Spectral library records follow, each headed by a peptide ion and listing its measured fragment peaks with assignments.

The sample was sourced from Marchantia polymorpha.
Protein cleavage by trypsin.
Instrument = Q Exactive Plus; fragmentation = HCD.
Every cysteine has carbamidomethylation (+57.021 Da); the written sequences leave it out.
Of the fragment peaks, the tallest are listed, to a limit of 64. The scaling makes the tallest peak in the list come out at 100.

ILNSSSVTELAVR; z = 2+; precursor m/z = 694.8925
(101.071) 4
(102.055) 6 imm(E)
(110.072) 11
(120.081) 12
(129.066) 4
(129.102) 17
(129.179) 5
(136.075) 36
(147.113) 13
(156.076) 4
(157.060) 5
(169.133) 8
(173.128) 5 int. VT-CO
(174.087) 9 int. NS-CO
(175.119) 28 y1+
(183.149) 5
(197.128) 11
(199.162) 5
(199.180) 90 a2+
(201.122) 5 int. VT
(202.082) 25 int. NS
(215.138) 30 int. EL-CO
(216.096) 5
(223.108) 6
(225.123) 5 int. EL-H2O
(227.175) 45 b2+
(228.134) 11 int. LN
(243.133) 7 int. EL
(251.101) 4
(274.187) 8 y2+
(282.180) 5
(288.202) 6
(297.155) 4 int. LNS-H2O
(308.124) 5
(315.166) 5 int. LNS
(341.218) 14 b3+
(345.224) 12 y3+
(383.229) 5
(384.189) 5
(428.249) 5 b4+
(457.200) 5
(458.308) 12 y4+
(572.798) 5 y11-H2O++
(587.354) 14 y5+
(623.326) 6
(685.863) 4
(688.396) 41 y6+
(787.470) 24 y7+
(805.414) 6
(829.511) 6
(837.419) 5
(851.393) 9
(874.497) 47 y8+
(896.481) 7
(904.479) 5
(946.470) 4
(961.526) 53 y9+
(964.485) 5
(1048.562) 45 y10+
(1144.590) 9 y11-H2O+
(1145.585) 14 y11-NH3+
(1162.604) 100 y11+
(1173.612) 5
(1275.676) 8 y12+
Match confidence: 99%